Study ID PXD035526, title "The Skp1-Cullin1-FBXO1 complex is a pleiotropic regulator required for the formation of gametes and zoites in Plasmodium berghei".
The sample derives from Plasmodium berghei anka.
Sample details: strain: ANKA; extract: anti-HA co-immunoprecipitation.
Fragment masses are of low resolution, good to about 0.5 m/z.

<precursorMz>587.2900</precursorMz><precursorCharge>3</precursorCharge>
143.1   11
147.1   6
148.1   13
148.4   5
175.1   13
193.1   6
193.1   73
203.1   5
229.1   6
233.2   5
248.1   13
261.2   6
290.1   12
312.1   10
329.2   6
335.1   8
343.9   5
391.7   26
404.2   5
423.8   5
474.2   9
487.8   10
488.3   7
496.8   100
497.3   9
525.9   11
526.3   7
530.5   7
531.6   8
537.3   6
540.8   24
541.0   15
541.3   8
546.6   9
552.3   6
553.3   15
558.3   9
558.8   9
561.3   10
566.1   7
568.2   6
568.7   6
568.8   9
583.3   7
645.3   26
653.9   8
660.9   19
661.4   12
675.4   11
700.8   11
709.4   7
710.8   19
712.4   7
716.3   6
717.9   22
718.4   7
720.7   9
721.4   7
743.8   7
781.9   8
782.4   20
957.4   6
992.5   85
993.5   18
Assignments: no assignments
First choice: unassigned
Observed mass: 1758.848 Da